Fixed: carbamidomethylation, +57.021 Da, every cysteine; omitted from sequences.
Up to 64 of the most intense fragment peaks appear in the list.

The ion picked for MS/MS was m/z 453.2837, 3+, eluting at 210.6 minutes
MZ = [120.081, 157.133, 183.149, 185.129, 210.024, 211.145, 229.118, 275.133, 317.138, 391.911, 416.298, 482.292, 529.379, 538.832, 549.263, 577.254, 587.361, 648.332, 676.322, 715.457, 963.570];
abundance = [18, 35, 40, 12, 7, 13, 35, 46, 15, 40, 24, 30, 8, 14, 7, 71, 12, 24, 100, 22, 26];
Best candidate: LAPLTFWILKR, probability 0.99
PTMs: none | Monoisotopic mass: 1356.8282 Da | Backbone bonds with an ion: 6 of 10 | Protein's organism: Pseudomonas putida | Observed mass: 1356.829 Da | Residues whose order the peaks leave open: L1-A2, T5-F6, L9-R11
Fragment assignments: 416.298 is y(3); 529.379 is y(4); 715.457 is y(5); 963.570 is y(7); 482.292 is y(7)++; 538.832 is y(8)++; 587.361 is y(9)++; 391.911 is y(9)+++; 185.129 is b(2); 157.133 is a(2); 120.081 is immonium F

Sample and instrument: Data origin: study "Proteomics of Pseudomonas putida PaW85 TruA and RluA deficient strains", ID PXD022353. Sample species: Pseudomonas putida KT2440. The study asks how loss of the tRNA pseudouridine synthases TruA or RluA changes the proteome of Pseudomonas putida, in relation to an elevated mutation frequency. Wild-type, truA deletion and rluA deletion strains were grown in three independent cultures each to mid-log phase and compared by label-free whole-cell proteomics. Conditions of this sample: strain: PaW85 (KT2440 isogenic); material: whole cells; genotype: truA deletion; medium: M9 glucose + casamino acids; time: mid-log phase. The digest was prepared with trypsin. Measurements were performed with LTQ Orbitrap XL as the instrument.